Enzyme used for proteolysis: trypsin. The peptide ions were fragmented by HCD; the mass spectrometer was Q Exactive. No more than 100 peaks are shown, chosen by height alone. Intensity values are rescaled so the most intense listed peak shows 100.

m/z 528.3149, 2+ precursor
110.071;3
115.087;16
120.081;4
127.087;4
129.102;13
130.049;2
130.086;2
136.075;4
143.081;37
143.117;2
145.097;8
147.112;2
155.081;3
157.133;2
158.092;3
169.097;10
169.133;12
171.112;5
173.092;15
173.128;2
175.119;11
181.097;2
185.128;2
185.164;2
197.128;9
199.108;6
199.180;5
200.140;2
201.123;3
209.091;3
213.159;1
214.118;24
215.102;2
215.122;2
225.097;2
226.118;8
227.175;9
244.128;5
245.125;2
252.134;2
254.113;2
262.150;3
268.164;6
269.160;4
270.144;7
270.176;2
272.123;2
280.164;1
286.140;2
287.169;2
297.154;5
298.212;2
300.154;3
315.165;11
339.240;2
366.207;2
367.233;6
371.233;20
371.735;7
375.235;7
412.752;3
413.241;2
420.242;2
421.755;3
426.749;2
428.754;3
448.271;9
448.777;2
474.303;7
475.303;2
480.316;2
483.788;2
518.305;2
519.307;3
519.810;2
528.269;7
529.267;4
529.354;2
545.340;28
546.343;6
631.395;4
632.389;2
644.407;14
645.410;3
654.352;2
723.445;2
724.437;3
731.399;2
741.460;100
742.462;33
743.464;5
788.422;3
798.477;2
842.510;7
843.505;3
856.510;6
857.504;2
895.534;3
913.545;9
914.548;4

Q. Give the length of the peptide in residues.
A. A total of 11 residues.

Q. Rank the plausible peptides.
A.
#1 AAATPVAVISR [0.99]

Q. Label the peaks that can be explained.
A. y_7 741.460, b_2 143.081, y_7 isotope 742.462, y_5 545.340, b_3 214.118, y_7^2+ 371.233, a_2 115.087, internal AT 173.092, y_6 644.407, internal PV-28 169.133, b_4 315.165, y_1 175.119, internal PV 197.128, y_9 913.545, y_9-18^2+ 448.271, internal AT-28 145.097, internal AAT-18 226.118, y_3 375.235, y_4 474.303, y_8 842.510, y_7^2+ isotope 371.735, internal ATP 270.144, y_5 isotope 546.343, internal TP 199.108, internal PVA 268.164, internal PVAV 367.233, b_4-18 297.154, internal AAT 244.128, y_7 2nd isotope 743.464, internal VA 171.112, y_9 isotope 914.548, y_9-18 895.534, internal AT-18 155.081, internal IS 201.123, y_8-18^2+ 412.752, y_2 262.150, y_8^2+ 421.755, y_6 isotope 645.410, y_7-17 724.437, parent-18^2+ 519.307, y_1-17 158.092, a_4 287.169, internal TP-18 181.097, y_8-17^2+ 413.241, y_7-18 723.445, y_4 isotope 475.303, internal VI-28 185.164, internal PVAVI 480.316, b_3 isotope 215.122, parent-18^2+ isotope 519.810, y_9-18^2+ isotope 448.777, y_2-17 245.125, internal VA-28 143.117, internal ATP-18 252.134, y_10-18^2+ 483.788, internal IS-28 173.128, internal VI 213.159

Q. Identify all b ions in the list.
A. b2, b3 and b4.

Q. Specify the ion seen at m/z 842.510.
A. m/z 842.510 is assigned as y_8, that is, the last 8 residues (TPVAVISR), charge 1+.